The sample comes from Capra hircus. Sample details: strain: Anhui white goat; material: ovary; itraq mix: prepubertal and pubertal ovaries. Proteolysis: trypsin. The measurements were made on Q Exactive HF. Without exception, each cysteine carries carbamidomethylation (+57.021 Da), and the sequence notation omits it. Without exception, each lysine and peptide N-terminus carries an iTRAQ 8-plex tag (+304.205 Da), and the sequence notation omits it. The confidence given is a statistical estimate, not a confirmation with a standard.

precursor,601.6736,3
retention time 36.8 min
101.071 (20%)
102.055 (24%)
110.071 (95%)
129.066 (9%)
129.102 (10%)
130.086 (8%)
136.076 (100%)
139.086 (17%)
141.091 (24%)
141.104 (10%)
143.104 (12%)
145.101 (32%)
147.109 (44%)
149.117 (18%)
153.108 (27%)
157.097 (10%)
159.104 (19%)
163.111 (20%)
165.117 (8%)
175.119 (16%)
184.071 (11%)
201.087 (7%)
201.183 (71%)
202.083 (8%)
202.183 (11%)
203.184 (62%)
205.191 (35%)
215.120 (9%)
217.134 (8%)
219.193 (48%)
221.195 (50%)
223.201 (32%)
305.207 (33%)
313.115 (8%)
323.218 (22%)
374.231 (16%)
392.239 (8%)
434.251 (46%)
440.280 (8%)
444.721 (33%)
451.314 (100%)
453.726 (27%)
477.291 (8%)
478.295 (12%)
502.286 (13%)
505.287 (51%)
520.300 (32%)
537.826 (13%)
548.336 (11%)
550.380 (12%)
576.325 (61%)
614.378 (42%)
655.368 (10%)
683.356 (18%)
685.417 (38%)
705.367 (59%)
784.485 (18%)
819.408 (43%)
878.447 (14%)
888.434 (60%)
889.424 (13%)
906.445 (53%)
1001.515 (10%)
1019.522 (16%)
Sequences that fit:
1) EAAENSLVAYK (very strong)
Mods: only the fixed ones; Elemental formula: C66[13C]14H131N19[15N]2O25; Monoisotopic mass: 1802.0035 Da; Bond coverage: 10 of 10; Precursor neutral mass: 1801.999 Da; Order not shown by the fragments: none
Peak identities: 136.076 imm(Y), 451.314 y(1), 576.325 b(3), 888.434 b(6)-18, 705.367 b(4), 906.445 b(6), 505.287 b(2), 434.251 b(1), 819.408 b(5), 614.378 y(2), 685.417 y(3), 102.055 imm(E), 784.485 y(4), 1019.522 b(7), 878.447 a(6), 889.424 b(6)-17, 184.071 NS-18 internal, 548.336 a(3), 1001.515 b(7)-18, 477.291 a(2), 202.083 NS internal, 201.087 AE internal